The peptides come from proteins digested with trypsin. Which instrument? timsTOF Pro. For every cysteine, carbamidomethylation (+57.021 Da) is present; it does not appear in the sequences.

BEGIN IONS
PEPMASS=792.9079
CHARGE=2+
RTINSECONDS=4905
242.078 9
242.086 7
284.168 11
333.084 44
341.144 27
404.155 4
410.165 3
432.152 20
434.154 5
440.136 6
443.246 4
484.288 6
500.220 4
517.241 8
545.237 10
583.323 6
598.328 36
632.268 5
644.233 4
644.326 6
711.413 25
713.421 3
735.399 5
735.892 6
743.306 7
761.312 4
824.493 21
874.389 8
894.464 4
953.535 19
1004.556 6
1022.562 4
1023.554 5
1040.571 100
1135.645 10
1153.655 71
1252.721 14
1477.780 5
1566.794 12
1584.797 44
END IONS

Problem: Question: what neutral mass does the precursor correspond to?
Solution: Evaluating 2 × (m/z − 1.00728) gives 1583.801 Da.

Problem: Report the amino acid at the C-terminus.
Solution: Lysine (K)

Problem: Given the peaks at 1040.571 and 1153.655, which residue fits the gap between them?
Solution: Gap 113.084: leucine or isoleucine (L/I), residue mass 113.084.

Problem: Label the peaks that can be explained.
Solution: [(284.168, "y2"), (484.288, "y4"), (598.328, "y5"), (711.413, "y6"), (824.493, "y7"), (953.535, "y8"), (1040.571, "y9"), (1153.655, "y10"), (1252.721, "y11"), (735.399, "y13 2+"), (333.084, "b3"), (432.152, "b4"), (545.237, "b5"), (632.268, "b6"), (761.312, "b7"), (874.389, "b8"), (1022.562, "y9-H2O"), (1023.554, "y9-NH3"), (1135.645, "y10-H2O"), (743.306, "b7-H2O"), (404.155, "a4"), (517.241, "a5"), (1584.797, "prec"), (443.246, "LSEL internal")]

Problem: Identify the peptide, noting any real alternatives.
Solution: DGCVLSELINSLHK - very high, 99%